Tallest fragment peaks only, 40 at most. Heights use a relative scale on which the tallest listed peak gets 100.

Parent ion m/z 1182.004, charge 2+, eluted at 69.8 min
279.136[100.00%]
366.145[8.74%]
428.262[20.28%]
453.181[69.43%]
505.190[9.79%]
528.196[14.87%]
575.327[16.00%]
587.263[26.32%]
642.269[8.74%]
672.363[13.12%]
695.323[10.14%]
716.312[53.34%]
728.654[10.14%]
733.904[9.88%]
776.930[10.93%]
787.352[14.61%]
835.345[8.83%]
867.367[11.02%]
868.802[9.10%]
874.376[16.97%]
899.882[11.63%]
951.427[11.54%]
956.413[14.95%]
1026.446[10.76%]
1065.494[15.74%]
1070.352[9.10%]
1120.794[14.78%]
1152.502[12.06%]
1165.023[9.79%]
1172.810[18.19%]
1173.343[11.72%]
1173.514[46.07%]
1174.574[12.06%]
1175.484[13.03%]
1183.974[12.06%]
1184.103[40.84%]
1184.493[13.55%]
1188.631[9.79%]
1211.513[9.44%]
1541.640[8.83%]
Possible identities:
1. SGLDDVEASSSYSNEQQLC(pam)PY (0.90)
Molecular formula: C98H147N25O41S | Calculated monoisotopic mass: 2361.9907 Da | Share of listed intensity explained: 43% | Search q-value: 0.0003 | Source protein: E3 ubiquitin-protein ligase makorin-2 (MKRN2, Q9H000) | Residues: 153-173 | Precursor neutral mass: 2361.993 Da
Fragment assignments:
- 279.136: y_2
- 453.181: y_3
- 716.312: b_7
- 587.263: b_6
- 874.376: b_9
- 787.352: b_8
- 1152.502: y_9
- 951.427: y_7
- 1211.513: b_12
- 1541.640: b_15

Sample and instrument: Sample source (organism): Homo sapiens. The sample: material: cerebral cortex; clinical group: chronic traumatic encephalopathy; extract: sarkosyl-insoluble fraction. Proteolysis was carried out with trypsin. The mass spectrometer used for acquisition was timsTOF Pro.